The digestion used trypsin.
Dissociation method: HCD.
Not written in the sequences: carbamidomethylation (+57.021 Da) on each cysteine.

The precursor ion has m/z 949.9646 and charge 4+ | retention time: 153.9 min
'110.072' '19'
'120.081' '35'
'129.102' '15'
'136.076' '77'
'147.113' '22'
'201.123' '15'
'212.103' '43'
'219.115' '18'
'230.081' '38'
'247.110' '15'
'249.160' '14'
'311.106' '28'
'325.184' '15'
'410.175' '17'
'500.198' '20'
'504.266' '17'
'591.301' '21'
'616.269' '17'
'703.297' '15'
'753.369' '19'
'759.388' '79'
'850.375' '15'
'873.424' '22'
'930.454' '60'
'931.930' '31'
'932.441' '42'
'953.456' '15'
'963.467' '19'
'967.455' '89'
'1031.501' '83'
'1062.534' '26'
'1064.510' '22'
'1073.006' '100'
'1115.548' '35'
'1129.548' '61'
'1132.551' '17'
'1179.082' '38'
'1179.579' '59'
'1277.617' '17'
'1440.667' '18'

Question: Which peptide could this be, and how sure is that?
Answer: YLSDHSFLVSQGDREQAPNLVYM[+15.9949]VTGNPASDEIK
Assignment confidence: high, 99%

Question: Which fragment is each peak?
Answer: imm H 110.072; imm F 120.081; y1-H2O 129.102; imm Y 136.076; y1 147.113; internal-LS 201.123; internal-PN 212.103; internal-M[+15.9949]V-CO 219.115; internal-M[+15.9949]V 247.110; a2 249.160; internal-YM[+15.9949] 311.106; internal-PNL 325.184; internal-VYM[+15.9949] 410.175; internal-PASDE 500.198; y4 504.266; y5 591.301; b5 616.269; b6 703.297; b20(3+) 753.369; y7 759.388; b7 850.375; y8 873.424; y9 930.454; b16(2+) 931.930; b8 963.467; b17(2+) 967.455; y10 1031.501; b9 1062.534; b19(2+) 1073.006; b20(2+) 1129.548; b21(2+) 1179.082; b21(2+) M+1 1179.579; b11 1277.617; y13 1440.667

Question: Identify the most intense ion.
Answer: m/z 1073.006 is assigned as b19(2+), that is, the first 19 residues (YLSDHSFLVSQGDREQAPN), charge 2+.